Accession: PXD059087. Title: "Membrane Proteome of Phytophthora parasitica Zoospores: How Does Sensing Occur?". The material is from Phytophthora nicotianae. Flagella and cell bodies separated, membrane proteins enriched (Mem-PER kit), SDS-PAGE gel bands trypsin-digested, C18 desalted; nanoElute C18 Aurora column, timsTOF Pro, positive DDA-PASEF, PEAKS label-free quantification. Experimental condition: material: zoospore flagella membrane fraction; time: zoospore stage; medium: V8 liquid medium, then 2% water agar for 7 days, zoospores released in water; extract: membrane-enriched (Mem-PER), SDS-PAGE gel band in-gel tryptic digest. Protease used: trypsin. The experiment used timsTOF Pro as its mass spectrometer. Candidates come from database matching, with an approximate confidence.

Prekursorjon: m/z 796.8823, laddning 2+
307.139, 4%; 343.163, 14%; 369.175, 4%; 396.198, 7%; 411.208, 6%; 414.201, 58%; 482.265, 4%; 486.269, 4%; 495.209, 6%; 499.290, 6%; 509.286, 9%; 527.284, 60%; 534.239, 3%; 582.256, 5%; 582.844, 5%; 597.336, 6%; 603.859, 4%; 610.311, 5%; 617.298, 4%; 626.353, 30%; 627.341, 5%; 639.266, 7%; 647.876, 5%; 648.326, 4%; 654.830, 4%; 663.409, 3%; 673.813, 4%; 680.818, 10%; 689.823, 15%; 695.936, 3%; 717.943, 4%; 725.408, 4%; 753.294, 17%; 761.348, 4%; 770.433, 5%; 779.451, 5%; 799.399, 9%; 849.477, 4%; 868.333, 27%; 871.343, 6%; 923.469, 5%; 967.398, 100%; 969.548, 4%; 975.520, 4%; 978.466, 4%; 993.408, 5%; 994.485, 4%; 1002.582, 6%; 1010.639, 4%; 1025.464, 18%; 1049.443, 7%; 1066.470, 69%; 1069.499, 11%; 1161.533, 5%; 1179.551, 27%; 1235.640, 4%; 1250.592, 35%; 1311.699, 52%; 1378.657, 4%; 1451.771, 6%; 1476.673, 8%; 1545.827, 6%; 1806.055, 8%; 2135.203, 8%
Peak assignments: 307.139 = y2, 495.209 = y4, 639.266 = y6, 753.294 = y7, 868.333 = y8, 967.398 = y9, 1066.470 = y10, 1179.551 = y11, 1250.592 = y12, 1378.657 = y13, 689.823 = y13++, 343.163 = b3, 414.201 = b4, 527.284 = b5, 626.353 = b6, 1049.443 = y10-NH3, 1161.533 = y11-H2O, 680.818 = y13-H2O++, 994.485 = b10-NH3, 499.290 = a5
Top candidate: DVQALVVDNGSGMC[+57.0215]K
Reliability: 99%
Also possible: none in contention
Modified residues: carbamidomethylation on C14
Formula: C64H109N19O24S2
Precursor mass error: +10.4 ppm
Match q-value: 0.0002
Neutral mass: 1591.750 Da
Order not fixed by the main ion series: D1-V2, G10-S11, G12-M13, C14-K15